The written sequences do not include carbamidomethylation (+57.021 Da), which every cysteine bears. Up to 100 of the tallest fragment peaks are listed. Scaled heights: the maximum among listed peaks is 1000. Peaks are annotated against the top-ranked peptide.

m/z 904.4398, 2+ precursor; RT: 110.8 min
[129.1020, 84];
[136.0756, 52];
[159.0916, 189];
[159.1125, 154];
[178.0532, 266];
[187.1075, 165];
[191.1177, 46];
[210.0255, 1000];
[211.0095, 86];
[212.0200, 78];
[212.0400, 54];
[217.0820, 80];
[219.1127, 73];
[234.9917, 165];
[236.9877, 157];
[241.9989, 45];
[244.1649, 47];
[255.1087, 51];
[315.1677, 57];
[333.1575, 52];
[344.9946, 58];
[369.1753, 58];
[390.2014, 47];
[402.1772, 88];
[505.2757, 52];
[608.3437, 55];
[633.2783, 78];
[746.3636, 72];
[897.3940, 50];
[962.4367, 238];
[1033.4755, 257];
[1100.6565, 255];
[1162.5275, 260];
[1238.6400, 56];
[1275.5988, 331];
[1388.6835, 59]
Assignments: y1-H2O+ (129.1020); a2+ (191.1177); b2+ (219.1127); internal-NSL (315.1677); b3+ (333.1575); y3+ (390.2014); b4-H2O+ (402.1772); y5+ (633.2783); y6+ (746.3636); y8+ (962.4367); y9+ (1033.4755); y10+ (1162.5275); y11+ (1275.5988); y12+ (1388.6835)
Match: FANSLLEATDLNEDQK, 0.99
Chemical formula: C77H122N20O30 | Calculated mass: 1806.8636 Da | Precursor error: +0.8 ppm | Share of listed intensity explained: 35% | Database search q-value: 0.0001 | Measured neutral mass: 1806.865 Da

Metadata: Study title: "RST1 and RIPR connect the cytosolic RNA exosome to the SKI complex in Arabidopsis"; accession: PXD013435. Source species: Arabidopsis thaliana. Co-immunoprecipitation proteomics in Arabidopsis flower buds to identify partners of the cytosolic RNA exosome. GFP-tagged RST1, RIPR, RRP41, RRP45B/CER7 and RRP45A were used as baits, compared with control IPs (wild type or free GFP with anti-GFP antibodies, and anti-HA IPs). The sample: strain: Col-0; material: flower buds. The digest was prepared with trypsin. The instrument in this experiment was Q Exactive.